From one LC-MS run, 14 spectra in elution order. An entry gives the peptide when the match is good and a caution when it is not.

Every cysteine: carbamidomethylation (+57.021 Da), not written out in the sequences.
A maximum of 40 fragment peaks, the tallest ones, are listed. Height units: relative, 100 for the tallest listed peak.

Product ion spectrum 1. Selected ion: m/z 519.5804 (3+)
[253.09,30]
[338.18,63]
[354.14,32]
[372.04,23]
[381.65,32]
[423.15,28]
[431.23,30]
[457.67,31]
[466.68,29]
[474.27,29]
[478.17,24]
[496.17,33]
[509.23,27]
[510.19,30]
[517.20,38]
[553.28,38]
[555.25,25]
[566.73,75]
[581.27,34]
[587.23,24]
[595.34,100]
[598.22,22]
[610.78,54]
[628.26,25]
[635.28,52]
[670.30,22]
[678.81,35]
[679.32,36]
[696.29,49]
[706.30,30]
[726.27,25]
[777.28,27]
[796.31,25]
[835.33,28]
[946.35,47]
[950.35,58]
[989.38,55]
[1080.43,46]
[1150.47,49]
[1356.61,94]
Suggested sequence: VTHDGADHETSFLK, probable, 90%
Molecular formula: C67H101N19O24; Cleavages seen: 6 of 13; Precursor neutral mass: 1555.719 Da; Stretches of unproven order: V1-T2, D4-A6, H8-E9, T10-S11, F12-K14
What each peak is: 338.18 b3, 354.14 int(THD), 431.23 y7^2+, 566.73 b11-18^2+, 581.27 b6, 595.34 y5, 670.30 y12-17^2+, 678.81 y12^2+, 696.29 b7, 1150.47 b11, 1356.61 y12

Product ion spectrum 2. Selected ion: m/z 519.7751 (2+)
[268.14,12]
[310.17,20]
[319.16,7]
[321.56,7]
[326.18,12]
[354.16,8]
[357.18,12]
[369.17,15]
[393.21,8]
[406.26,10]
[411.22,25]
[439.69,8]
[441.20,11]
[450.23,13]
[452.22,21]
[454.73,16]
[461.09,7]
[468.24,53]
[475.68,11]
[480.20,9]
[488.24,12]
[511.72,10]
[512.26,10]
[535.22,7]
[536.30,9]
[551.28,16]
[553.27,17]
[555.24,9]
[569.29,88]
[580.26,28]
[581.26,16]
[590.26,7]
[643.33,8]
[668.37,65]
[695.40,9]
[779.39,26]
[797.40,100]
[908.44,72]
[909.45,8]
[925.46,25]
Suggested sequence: LQEVTGTYK, confident, 99%
Molecular formula: C46H75N11O16; Cleavages seen: 7 of 8; Precursor neutral mass: 1037.536 Da; Stretches of unproven order: Y8-K9
What each peak is: 310.17 y2, 354.16 b3-17, 357.18 int(QEV), 393.21 y3-18, 411.22 y3, 450.23 y4-18, 468.24 y4, 551.28 y5-18, 569.29 y5, 668.37 y6, 779.39 y7-18, 797.40 y7, 908.44 y8-17, 925.46 y8

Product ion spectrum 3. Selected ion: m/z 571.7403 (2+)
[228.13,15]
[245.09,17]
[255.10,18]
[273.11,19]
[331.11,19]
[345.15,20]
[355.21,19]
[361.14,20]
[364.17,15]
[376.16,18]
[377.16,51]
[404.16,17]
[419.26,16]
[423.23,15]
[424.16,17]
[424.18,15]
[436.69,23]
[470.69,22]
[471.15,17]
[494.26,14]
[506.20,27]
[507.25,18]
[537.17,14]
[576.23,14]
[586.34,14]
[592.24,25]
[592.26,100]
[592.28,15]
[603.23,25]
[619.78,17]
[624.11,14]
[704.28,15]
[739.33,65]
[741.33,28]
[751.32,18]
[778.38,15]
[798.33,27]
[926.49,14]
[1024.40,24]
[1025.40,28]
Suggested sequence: TGNMFNTDDK, probable, 90%
Molecular formula: C46H71N13O19S; Cleavages seen: 4 of 9; Precursor neutral mass: 1141.466 Da; Stretches of unproven order: T1-N3, N6-T7, D8-K10
What each peak is: 255.10 b3-18, 273.11 b3, 376.16 a4, 377.16 y3, 404.16 b4, 592.26 y5, 739.33 y6, 1024.40 y9-17, 1025.40 y9-17 iso1

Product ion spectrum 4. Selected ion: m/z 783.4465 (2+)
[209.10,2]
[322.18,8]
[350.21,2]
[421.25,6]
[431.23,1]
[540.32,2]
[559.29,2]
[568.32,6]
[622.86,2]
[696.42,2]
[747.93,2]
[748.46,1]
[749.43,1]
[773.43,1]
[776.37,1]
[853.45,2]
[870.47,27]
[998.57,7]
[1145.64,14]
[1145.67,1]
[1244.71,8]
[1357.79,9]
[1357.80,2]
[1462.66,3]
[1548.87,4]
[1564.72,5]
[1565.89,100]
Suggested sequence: AHIVFKPTLQQQR, confident, 99%
Molecular formula: C71H116N22O18; Cleavages seen: 9 of 12; Precursor neutral mass: 1564.878 Da; Stretches of unproven order: T8-L9, Q11-R13
What each peak is: 209.10 b2, 322.18 b3, 421.25 b4, 431.23 y3, 540.32 a5, 559.29 y4, 568.32 b5, 622.86 y10^2+, 696.42 b6, 747.93 y12^2+, 773.43 y6, 853.45 y7-17, 870.47 y7, 998.57 y8, 1145.64 y9, 1244.71 y10, 1357.80 y11, 1565.89 precursor

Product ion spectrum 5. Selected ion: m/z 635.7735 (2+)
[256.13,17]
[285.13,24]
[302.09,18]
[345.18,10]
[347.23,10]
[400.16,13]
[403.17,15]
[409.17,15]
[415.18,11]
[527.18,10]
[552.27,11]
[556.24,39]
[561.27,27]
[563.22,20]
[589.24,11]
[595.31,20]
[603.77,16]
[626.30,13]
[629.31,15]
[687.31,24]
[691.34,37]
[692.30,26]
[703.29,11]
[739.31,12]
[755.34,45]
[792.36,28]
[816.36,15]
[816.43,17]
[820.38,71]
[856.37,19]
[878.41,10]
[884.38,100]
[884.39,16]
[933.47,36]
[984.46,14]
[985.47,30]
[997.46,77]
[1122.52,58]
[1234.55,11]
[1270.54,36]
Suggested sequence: GDEIYHFDM[Oxidation]K, probable, 90%
Molecular formula: C56H79N13O19S; Cleavages seen: 4 of 9; Precursor neutral mass: 1269.532 Da; Stretches of unproven order: G1-E3, Y5-H6, D8-K10
What each peak is: 302.09 b3, 409.17 y3, 415.18 b4, 556.24 y4, 603.77 precursor-64^2+, 792.36 y6-64, 856.37 y6, 1270.54 precursor
Probable second peptide in the scan: SSVIECM[Oxidation]TSIK, charge 2, m/z 635.80; its peaks: 347.23 y3, 595.31 y5, 755.34 y6, 884.38 y7, 997.46 y8

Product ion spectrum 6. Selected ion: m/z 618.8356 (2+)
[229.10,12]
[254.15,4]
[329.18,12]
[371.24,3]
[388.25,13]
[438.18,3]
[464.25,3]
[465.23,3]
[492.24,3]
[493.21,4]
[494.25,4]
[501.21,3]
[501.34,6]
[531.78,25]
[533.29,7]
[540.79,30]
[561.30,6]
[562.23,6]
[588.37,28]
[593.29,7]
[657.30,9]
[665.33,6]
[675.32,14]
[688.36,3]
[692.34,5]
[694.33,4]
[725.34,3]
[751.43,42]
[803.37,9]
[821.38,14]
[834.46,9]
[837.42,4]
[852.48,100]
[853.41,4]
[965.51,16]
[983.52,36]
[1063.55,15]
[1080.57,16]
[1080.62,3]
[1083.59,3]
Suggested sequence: GVPMTYSLQLK, confident, 99%
Molecular formula: C56H93N13O16S; Cleavages seen: 7 of 10; Precursor neutral mass: 1235.657 Da; Stretches of unproven order: G1-V2, Q9-K11
What each peak is: 229.10 int(PM), 254.15 b3, 329.18 int(SLQ), 388.25 y3, 465.23 int(TYSL), 492.24 int(YSLQ), 493.21 int(PMTY), 501.34 y4, 531.78 y9-18^2+, 540.79 y9^2+, 588.37 y5, 751.43 y6, 852.48 y7, 965.51 y8-18, 983.52 y8, 1063.55 y9-17, 1080.57 y9

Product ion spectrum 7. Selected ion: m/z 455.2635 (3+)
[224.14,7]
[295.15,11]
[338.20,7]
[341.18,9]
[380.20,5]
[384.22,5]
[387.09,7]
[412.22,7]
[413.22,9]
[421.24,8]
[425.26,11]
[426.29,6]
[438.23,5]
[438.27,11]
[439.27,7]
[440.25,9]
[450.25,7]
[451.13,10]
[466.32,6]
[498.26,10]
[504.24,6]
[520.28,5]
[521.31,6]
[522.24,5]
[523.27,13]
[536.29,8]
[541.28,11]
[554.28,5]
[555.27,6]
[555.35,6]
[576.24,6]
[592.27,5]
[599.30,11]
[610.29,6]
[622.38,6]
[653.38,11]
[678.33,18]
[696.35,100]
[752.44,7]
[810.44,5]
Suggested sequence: QLLTVIPTWHR, probable, 90%
Molecular formula: C64H102N18O15; Cleavages seen: 4 of 10; Precursor neutral mass: 1362.769 Da; Stretches of unproven order: Q1-V5, W9-R11
What each peak is: 224.14 b2-18, 295.15 y2-17, 338.20 b3-17, 438.27 b4-18, 498.26 y3, 555.35 b5, 599.30 y4, 678.33 y5-18, 696.35 y5

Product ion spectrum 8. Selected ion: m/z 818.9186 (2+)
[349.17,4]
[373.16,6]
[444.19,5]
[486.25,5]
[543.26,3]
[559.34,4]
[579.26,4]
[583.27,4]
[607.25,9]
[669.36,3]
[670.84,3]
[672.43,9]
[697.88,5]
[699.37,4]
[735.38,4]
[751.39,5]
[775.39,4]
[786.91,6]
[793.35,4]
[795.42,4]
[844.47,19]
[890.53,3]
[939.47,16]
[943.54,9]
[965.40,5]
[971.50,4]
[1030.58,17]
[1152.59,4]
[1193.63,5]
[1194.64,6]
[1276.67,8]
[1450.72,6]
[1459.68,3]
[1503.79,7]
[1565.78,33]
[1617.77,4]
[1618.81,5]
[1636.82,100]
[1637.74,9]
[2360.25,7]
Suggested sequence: APQM[Oxidation]YSVGDLGLEIK, confident, 99%
Molecular formula: C72H117N17O24S; Cleavages seen: 8 of 14; Precursor neutral mass: 1635.823 Da; Stretches of unproven order: P2-Q3, G8-D9, G11-K15
What each peak is: 444.19 b4, 543.26 b5-64, 559.34 y5, 579.26 a5, 607.25 b5, 670.84 y12^2+, 672.43 y6, 786.91 precursor-64^2+, 793.35 b7, 844.47 y8, 943.54 y9, 965.40 b9, 1030.58 y10, 1193.63 y11, 1194.64 y11 iso1, 1276.67 y12-64, 1450.72 y13-18, 1565.78 y14, 1636.82 precursor
Probable second peptide in the scan: TGVDINVGSALYVSDK, charge 2, m/z 819.42; its peaks: 349.17 y3, 486.25 b5, 699.37 b7, 795.42 y7, 939.47 y9, 1152.59 y11

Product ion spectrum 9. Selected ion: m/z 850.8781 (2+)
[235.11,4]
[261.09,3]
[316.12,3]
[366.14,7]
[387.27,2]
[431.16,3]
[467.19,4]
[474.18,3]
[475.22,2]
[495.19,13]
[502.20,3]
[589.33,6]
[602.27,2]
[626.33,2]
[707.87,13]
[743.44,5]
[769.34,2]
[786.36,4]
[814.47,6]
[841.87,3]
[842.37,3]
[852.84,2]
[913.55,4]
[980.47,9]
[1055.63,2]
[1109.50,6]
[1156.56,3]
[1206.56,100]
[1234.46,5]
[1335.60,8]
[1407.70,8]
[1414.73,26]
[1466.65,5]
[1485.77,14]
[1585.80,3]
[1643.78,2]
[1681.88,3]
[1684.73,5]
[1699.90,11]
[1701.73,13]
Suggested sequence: YAMEPEEFDSDVLR, confident, 99%
Molecular formula: C74H109N17O27S; Cleavages seen: 8 of 13; Precursor neutral mass: 1699.742 Da; Stretches of unproven order: E7-D9, S10-D11, V12-R14
What each peak is: 235.11 b2, 261.09 int(ME), 366.14 b3, 387.27 y3, 467.19 a4, 495.19 b4, 589.33 y5, 769.34 y13^2+, 841.87 precursor-18^2+, 842.37 precursor-17^2+, 980.47 y8, 1109.50 y9, 1206.56 y10, 1335.60 y11, 1466.65 y12
Probable second peptide in the scan: ITAPDM[Oxidation]AAVAGAANVAIK, charge 2, m/z 850.45; its peaks: 743.44 y8, 814.47 y9, 913.55 y10, 1156.56 b13, 1414.73 y15, 1485.77 y16

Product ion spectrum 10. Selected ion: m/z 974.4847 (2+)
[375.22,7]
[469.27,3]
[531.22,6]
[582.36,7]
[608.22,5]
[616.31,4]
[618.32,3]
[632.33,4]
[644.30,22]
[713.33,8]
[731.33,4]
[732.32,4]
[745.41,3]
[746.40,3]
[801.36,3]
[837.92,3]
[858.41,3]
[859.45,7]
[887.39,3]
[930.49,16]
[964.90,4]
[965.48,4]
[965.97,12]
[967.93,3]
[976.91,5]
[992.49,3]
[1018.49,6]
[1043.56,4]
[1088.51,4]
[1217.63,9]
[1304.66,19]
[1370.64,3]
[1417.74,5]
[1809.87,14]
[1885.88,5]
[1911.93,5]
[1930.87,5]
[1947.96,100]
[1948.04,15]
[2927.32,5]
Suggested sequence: LCEQLSSSLANLEQVEK, confident, 99%
Molecular formula: C81H138N22O31S; Cleavages seen: 10 of 16; Precursor neutral mass: 1946.955 Da; Stretches of unproven order: L1-C2, E3-Q4, E13-Q14, V15-K17
What each peak is: 375.22 y3, 531.22 b4, 616.31 a5, 632.33 y5, 644.30 b5, 713.33 b6-18, 731.33 b6, 745.41 y6, 837.92 y15^2+, 859.45 y7, 887.39 b8-18, 930.49 y8, 965.48 precursor-18^2+, 965.97 precursor-17^2+, 1018.49 b9, 1043.56 y9, 1217.63 y11, 1304.66 y12, 1417.74 y13, 1947.96 precursor

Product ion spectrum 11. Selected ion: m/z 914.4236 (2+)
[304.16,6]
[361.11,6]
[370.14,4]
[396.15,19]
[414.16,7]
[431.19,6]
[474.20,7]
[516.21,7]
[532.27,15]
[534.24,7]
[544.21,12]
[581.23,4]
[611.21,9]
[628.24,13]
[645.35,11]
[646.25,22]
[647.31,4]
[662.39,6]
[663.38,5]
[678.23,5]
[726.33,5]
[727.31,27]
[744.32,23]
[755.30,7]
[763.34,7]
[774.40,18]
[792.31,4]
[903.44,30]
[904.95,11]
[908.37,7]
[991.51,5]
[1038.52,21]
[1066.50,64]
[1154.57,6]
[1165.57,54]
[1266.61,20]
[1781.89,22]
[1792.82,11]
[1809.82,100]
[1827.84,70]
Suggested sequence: QTNSMTVYEEILDER, confident, 99%
Molecular formula: C76H122N20O30S; Cleavages seen: 9 of 14; Precursor neutral mass: 1826.833 Da; Stretches of unproven order: Q1-S4, L12-D13, E14-R15
What each peak is: 304.16 y2, 414.16 b4-17, 431.19 b4, 532.27 y4, 544.21 b5-18, 645.35 y5, 646.25 b6-17, 774.40 y6, 903.44 y7, 908.37 b8-17, 1066.50 y8, 1165.57 y9, 1266.61 y10, 1827.84 precursor

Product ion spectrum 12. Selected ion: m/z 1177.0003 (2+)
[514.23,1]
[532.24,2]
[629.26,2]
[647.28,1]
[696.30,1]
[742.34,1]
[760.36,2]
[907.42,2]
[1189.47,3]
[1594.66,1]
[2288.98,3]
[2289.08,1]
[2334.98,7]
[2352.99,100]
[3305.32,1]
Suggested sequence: EMGLTDLFQESGDFSGM[Oxidation]TSER, probable, 90%
Molecular formula: C97H149N25O39S2; Cleavages seen: 6 of 20; Precursor neutral mass: 2351.986 Da; Stretches of unproven order: E1-T5, Q9-E10, S11-S15, G16-R21
What each peak is: 514.23 b5-18, 532.24 b5, 629.26 b6-18, 647.28 b6, 696.30 y6, 742.34 b7-18, 760.36 b7, 907.42 b8, 1189.47 y11, 2352.99 precursor

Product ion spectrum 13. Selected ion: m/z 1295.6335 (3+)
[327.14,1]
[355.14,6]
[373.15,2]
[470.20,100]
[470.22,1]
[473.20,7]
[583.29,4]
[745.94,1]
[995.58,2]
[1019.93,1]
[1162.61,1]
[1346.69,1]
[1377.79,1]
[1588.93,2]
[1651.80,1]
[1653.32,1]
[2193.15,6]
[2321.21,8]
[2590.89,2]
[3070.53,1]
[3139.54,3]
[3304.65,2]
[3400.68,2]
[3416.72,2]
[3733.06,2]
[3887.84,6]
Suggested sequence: QVLAVQDLKPAVVQVYDYYQPSDAFETAYIPPCP, possible, 60%
Precursor neutral mass: 3883.879 Da
What each peak is: 355.14 y3-18, 373.15 y3, 470.20 y4, 583.29 y5, 995.58 b9, 1588.93 b15, 1651.80 b29^2+, 2193.15 b19, 2321.21 b20, 3139.54 b28

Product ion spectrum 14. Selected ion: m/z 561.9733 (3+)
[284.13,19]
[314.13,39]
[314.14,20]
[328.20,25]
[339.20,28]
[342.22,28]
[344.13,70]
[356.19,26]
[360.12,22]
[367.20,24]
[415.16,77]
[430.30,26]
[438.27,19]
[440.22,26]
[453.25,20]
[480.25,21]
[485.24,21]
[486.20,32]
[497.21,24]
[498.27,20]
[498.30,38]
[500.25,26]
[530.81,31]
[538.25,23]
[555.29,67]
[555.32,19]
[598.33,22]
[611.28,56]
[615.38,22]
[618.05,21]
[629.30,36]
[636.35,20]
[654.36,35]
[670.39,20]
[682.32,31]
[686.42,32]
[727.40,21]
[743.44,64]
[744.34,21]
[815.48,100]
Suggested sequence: ITAPDMAAVAGAANVAIK, probable, 90%
Molecular formula: C73H126N20O23S; Cleavages seen: 6 of 17; Precursor neutral mass: 1682.898 Da; Stretches of unproven order: I1-D5, A7-A10, A13-N14, V15-K18
What each peak is: 284.13 int(APD), 314.14 int(GAAN), 344.13 int(PDM), 415.16 int(APDM), 430.30 y4, 480.25 b5-18, 486.20 int(PDMAA), 498.27 b5, 611.28 b6-18, 615.38 y6, 629.30 b6, 682.32 b7-18, 686.42 y7, 743.44 y8

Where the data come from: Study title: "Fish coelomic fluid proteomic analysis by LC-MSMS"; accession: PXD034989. enzyme=trypsin. The mass spectrometer was timsTOF Pro.